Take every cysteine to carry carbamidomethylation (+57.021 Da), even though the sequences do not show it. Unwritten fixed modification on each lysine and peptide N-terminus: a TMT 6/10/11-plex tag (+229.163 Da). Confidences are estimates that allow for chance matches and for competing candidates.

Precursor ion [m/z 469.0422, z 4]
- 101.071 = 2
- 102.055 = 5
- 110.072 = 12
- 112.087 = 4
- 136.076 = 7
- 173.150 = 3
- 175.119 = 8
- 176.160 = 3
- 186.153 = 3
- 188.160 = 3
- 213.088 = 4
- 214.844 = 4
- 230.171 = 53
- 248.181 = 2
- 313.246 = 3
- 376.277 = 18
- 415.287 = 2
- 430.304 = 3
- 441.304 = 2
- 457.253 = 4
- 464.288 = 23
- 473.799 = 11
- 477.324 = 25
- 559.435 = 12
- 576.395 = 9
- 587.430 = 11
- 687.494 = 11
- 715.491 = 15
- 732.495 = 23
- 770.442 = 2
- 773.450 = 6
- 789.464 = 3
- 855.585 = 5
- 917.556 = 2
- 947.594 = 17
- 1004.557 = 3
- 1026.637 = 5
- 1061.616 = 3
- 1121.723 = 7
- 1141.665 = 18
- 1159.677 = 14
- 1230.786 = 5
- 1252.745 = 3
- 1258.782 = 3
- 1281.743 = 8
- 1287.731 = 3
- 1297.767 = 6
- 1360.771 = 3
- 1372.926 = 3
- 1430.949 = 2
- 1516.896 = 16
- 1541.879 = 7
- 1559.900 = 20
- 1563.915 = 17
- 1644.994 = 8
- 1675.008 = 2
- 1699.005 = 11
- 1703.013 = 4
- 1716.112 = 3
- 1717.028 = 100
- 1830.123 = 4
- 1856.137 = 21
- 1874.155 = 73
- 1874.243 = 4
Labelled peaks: 101.071 -> imm Q | 112.087 -> imm R-NH3 | 230.171 -> cleaved tag | 376.277 -> y1 | 464.288 -> b4++ | 473.799 -> y6++ | 477.324 -> y2 | 559.435 -> a1 | 576.395 -> y3 | 587.430 -> b1 | 687.494 -> a2 | 715.491 -> b2 | 732.495 -> y4 | 1026.637 -> b5 | 1061.616 -> y7 | 1141.665 -> b6 | 1297.767 -> b7
Putative IDs:
  KQPDVDRVTK (confidence 99%)
Precursor error: -0.2 ppm
Taxon: Homo sapiens
Observed mass: 1872.140 Da

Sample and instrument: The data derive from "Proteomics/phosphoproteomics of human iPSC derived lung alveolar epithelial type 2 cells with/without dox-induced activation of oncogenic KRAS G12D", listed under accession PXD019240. Species: Homo sapiens. The sample: strain: iPSC line with NKX2-1 GFP and SFTPC tdTomato reporters; material: iPSC-derived alveolar epithelial type 2 cells; genotype: doxycycline-inducible KRAS G12D in AAVS1; extract: whole proteome; tmt mix: doxycycline vs vehicle. The protease here was trypsin. Measured on Q Exactive HF-X. Processing: isotope clusters collapsed and converted to charge 1; other peaks left as measured.